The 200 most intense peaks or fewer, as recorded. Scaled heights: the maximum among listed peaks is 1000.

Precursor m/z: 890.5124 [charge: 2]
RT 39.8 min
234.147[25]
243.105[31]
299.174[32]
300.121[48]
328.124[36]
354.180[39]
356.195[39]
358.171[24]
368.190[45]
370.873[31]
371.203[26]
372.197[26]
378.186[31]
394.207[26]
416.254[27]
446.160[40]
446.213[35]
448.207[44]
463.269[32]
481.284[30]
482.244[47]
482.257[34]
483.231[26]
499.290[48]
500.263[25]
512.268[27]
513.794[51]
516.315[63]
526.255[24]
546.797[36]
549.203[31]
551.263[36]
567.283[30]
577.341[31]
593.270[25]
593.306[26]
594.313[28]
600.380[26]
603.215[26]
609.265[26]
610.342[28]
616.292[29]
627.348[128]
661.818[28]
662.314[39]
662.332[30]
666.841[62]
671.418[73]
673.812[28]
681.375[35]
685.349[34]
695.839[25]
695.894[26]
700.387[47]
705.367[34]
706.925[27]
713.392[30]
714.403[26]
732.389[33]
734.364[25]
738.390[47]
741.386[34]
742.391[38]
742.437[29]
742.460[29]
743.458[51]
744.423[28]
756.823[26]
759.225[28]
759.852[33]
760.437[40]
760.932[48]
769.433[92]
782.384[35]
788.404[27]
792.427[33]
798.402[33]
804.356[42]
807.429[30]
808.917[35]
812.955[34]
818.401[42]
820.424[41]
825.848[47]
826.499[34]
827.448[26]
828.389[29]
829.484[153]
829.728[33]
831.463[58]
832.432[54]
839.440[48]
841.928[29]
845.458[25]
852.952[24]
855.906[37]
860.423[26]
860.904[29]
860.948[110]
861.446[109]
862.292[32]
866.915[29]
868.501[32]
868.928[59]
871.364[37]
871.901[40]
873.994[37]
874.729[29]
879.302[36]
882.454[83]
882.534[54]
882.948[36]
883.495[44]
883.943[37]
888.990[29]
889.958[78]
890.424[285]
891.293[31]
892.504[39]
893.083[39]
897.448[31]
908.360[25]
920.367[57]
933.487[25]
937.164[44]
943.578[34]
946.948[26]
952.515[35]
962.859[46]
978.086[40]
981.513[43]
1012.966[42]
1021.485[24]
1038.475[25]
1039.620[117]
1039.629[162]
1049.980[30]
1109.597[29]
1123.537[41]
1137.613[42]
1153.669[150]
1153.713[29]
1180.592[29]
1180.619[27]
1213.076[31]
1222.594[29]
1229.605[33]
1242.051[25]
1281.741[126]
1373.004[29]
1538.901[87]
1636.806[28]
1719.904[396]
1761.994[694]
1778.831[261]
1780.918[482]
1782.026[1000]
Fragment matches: 600.38 y5+, 671.42 y6+, 742.46 y7+, 829.48 y8+, 1039.63 y10+, 1153.67 y11+, 577.34 y11++, 1281.74 y12+, 769.43 y14++, 499.29 b4+, 627.35 b5+, 741.39 b6+, 1109.60 b10+, 1180.62 b11+, 463.27 y9-NH3++, 760.44 y14-H2O++, 760.93 y14-NH3++, 481.28 b4-H2O+, 482.26 b4-NH3+, 820.42 b7-H2O+, 546.80 b10-NH3++, 713.39 a6+
Leading candidate: EIQKQNPISAAALLQR (confidence 90%)
Mods: none; Molecular formula: C77H134N24O24; Theoretical neutral mass: 1779.0003 Da; Mass error: +5.6 ppm; Share of listed intensity explained: 15%; Bond coverage: 8 of 15; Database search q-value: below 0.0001; Neutral mass: 1779.010 Da; Stretches of unproven order: E1-I2, Q3-K4, P7-I8, A12-R16

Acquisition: The sample was taken from Chryseobacterium nematophagum. The sample was digested using trypsin. Which instrument? timsTOF HT.